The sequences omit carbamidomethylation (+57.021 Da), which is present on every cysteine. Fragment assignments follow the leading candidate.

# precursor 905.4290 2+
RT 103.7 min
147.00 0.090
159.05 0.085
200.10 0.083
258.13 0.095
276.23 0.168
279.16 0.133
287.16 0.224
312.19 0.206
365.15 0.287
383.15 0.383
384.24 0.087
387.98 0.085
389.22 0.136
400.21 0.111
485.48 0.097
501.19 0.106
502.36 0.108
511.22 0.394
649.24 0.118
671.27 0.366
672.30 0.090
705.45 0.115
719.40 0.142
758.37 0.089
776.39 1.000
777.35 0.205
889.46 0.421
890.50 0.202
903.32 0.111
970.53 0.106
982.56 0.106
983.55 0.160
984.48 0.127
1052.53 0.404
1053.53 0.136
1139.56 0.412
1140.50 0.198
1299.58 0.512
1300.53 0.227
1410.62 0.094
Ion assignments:
| m/z | ion |
|---|---|
| 147.00 | y1 |
| 258.13 | y2-H2O |
| 276.23 | y2 |
| 312.19 | b3 |
| 365.15 | b4-H2O |
| 383.15 | b4 |
| 384.24 | b4 iso1 |
| 389.22 | y3 |
| 502.36 | y4 |
| 511.22 | b5 |
| 671.27 | b6 |
| 672.30 | b6 iso1 |
| 705.45 | y12-H2O(2+) |
| 719.40 | y6 |
| 758.37 | b7 or y7-H2O |
| 776.39 | y7 |
| 777.35 | y7 iso1 |
| 889.46 | y8 |
| 890.50 | y8 iso1 |
| 903.32 | b8-H2O |
| 1052.53 | y9 |
| 1053.53 | y9 iso1 |
| 1139.56 | y10 |
| 1140.50 | y10 iso1 |
| 1299.58 | y11 |
| 1300.53 | y11 iso1 |
| 1410.62 | y12-NH3 |
First choice: (pyro)-QLSAQCSYIGGCLLEK (99%)
Modified residues: cyclisation to pyroglutamate on the N-terminus; Molecular formula: C77H124N20O26S2; Monoisotopic mass: 1808.8437 Da; Protein match: Sarcalumenin (srl, A0AUR2); Taxon: Danio rerio; Observed mass: 1808.843 Da; Order taken from the database: Q1-S3, G11-C12

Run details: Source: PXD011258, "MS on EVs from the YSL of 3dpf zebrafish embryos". Biological source: Danio rerio. Sample details: material: extracellular vesicles. Proteins were proteolysed with trypsin. Precursors were fragmented using HCD; instrument: LTQ Orbitrap. The fragment scans are low resolution (about ±0.5 m/z).